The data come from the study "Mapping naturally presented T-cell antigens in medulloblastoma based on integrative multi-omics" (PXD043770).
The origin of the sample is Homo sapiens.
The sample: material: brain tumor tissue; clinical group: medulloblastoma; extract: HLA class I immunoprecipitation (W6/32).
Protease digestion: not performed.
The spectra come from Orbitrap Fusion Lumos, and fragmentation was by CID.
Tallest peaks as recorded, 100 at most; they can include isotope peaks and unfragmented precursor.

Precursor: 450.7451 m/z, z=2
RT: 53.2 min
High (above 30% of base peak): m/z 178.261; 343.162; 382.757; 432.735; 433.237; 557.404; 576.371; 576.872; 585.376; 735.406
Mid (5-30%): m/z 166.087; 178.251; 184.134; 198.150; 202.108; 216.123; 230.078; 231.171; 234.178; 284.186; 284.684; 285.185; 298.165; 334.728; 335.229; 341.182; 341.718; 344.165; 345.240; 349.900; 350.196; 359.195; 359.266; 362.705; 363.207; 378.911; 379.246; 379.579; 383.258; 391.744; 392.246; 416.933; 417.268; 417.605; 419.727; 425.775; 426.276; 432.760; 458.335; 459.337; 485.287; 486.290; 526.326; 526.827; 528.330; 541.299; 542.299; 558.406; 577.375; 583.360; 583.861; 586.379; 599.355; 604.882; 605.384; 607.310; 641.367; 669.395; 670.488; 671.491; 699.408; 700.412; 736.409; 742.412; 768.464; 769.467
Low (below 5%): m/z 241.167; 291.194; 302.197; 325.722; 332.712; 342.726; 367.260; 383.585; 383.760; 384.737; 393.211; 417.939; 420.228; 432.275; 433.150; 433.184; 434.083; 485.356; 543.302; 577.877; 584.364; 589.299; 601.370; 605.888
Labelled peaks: b7 at 735.406, y4 at 542.299, y6-H2O²⁺ at 362.705, y1 at 166.087, b7 M+1 at 736.409, y6 at 742.412, b6 at 607.310, b4-H2O at 341.182, b4 at 359.195, y6-H2O²⁺ M+1 at 363.207, y5 at 641.367, y4 M+1 at 543.302, b6-H2O at 589.299
Candidates, best first:
#1 GTTVTFKF 90%
PTMs: none | Formula: C43H65N9O12 | Share of listed intensity explained: 11% | Bond coverage: 5 of 7 | Taxon: Homo sapiens | Residues whose order the peaks leave open: G1-T2, T5-F6